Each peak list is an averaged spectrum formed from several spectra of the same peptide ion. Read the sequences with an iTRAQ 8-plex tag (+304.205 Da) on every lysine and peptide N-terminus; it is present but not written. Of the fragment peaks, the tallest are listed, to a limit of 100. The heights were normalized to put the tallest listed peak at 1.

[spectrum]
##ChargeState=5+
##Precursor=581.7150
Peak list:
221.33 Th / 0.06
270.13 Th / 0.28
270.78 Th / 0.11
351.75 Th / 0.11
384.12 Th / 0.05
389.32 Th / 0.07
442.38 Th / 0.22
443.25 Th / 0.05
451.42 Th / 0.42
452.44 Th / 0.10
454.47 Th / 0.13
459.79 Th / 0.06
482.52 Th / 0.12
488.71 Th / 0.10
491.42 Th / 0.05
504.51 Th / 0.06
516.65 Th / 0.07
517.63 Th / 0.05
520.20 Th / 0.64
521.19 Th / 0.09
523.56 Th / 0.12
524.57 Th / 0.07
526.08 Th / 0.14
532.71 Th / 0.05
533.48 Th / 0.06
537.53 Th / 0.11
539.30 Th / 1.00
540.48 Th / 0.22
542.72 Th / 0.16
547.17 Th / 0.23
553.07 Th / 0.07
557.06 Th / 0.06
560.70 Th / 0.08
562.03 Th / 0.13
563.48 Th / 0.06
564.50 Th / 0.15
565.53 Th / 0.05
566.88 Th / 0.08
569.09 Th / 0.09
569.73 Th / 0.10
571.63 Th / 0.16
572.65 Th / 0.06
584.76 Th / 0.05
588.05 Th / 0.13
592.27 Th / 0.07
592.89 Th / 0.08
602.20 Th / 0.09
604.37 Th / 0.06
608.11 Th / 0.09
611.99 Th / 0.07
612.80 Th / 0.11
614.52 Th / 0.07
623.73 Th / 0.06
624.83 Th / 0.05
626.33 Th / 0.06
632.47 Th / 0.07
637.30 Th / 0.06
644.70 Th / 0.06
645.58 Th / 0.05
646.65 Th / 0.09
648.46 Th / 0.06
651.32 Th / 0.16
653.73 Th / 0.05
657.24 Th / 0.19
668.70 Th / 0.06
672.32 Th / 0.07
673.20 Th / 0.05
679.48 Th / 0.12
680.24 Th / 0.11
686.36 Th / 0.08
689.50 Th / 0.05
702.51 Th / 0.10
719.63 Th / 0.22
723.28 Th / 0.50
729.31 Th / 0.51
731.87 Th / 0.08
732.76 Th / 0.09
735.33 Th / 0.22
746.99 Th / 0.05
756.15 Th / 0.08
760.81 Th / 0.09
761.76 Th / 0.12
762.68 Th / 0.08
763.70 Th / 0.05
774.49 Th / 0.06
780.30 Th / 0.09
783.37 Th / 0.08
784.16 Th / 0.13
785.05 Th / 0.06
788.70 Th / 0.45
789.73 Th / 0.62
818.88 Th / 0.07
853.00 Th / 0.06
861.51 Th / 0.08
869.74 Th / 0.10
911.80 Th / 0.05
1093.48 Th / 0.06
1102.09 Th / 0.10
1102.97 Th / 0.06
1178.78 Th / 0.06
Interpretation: M[+15.9949]TPTKPMVVETFSEYPPLGR
Match probability: 50%
Alternative assignments: MTPTKPM[+15.9949]VVETFSEYPPLGR, probability 45%
Fragment ions under the best match: {"539.30": "y5", "270.13": "y5++", "540.48": "y5 isotope", "442.38": "y4", "351.75": "y6++", "1102.09": "b14++", "702.51": "y6", "756.15": "b8++", "648.46": "y11++", "443.25": "y4 isotope"}

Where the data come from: The sample was prepared from Arabidopsis thaliana. MS/MS fragmentation: CID. Low-resolution MS/MS; allow 0.5 m/z on fragment masses.